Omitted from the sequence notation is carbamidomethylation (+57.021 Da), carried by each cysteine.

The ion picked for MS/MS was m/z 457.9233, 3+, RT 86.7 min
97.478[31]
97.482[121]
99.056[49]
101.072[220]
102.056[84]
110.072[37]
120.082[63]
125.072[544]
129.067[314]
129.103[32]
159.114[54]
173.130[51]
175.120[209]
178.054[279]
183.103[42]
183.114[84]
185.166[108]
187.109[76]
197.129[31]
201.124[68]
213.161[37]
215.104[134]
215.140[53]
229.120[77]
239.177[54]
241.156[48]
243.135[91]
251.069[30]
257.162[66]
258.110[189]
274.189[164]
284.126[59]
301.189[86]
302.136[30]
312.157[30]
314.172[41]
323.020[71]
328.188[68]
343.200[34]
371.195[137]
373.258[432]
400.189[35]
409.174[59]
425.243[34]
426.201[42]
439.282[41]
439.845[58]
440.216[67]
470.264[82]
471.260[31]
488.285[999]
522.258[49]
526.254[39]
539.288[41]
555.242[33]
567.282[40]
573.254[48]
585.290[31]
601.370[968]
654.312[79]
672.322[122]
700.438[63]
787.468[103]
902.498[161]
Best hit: GAELVDSVLDVVR, probability 99%
Modifications: none; Calculated monoisotopic mass: 1370.7405 Da; Cleavages seen: 11 of 12; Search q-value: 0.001; Measured neutral mass: 1370.748 Da; Peptide ends: one end was not made by the enzyme; Residues the ladder does not order: G1-A2
Fragment matches: {"a2": 101.072, "imm(E)": 102.056, "b2": 129.067, "internal-SV-28": 159.114, "y1": 175.120, "internal-LV-28": 185.166, "internal-SV": 187.109, "internal-LD-28": 201.124, "internal-LV": 213.161, "internal-VD": 215.104, "internal-EL-28": 215.140, "internal-LD": 229.120, "internal-EL": 243.135, "y2-17": 257.162, "b3": 258.110, "y2": 274.189, "internal-VDS-18": 284.126, "y5^2": 301.189, "internal-VDS": 302.136, "internal-AEL": 314.172, "internal-LVD": 328.188, "a4": 343.200, "b4": 371.195, "y3": 373.258, "b5": 470.264, "y4-17": 471.260, "y4": 488.285, "b6-18": 567.282, "b6": 585.290, "y5": 601.370, "b7-18": 654.312, "b7": 672.322, "y6": 700.438, "y7": 787.468, "y8": 902.498}

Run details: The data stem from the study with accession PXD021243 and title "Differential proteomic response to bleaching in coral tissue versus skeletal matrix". Sample details: organism: Montipora capitata; material: skeletal matrix; treatment: non-bleached. Digestion enzyme: trypsin. Spectra from Q Exactive, fragmentation method HCD.